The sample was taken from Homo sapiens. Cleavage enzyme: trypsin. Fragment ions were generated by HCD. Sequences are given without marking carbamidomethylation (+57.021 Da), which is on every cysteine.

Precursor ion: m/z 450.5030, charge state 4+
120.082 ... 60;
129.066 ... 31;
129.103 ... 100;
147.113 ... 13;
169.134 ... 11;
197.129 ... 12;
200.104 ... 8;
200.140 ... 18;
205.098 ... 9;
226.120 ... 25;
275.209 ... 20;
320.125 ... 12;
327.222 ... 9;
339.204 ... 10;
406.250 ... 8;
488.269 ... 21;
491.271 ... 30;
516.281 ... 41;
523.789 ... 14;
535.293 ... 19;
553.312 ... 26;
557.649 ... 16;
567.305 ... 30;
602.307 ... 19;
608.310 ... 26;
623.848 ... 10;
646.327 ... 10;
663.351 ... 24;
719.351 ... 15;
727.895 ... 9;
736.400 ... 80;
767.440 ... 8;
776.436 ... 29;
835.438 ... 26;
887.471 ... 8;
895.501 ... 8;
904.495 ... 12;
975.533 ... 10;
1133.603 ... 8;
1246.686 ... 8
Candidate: GAAKPQLSAAQLQMEKK (very high)
Precursor mass error: +3.2 ppm
Intensity explained: 70%
Measured neutral mass: 1797.983 Da
Order not shown by the fragments: G1-A2, P5-Q6, M14-E15
Annotation: 147.113 y1; 275.209 y2; 535.293 y4; 663.351 y5; 776.436 y6; 904.495 y7; 975.533 y8; 488.269 y8++; 523.789 y9++; 1133.603 y10; 567.305 y10++; 1246.686 y11; 623.848 y11++; 736.400 y13++; 491.271 y13+++; 557.649 y15+++; 129.066 b2; 200.104 b3; 553.312 b6; 895.501 b10; 129.103 y1-H2O; 646.327 y5-NH3; 887.471 y7-NH3; 727.895 y13-NH3++; 200.140 internal AK; 226.120 internal PQ; 339.204 internal PQL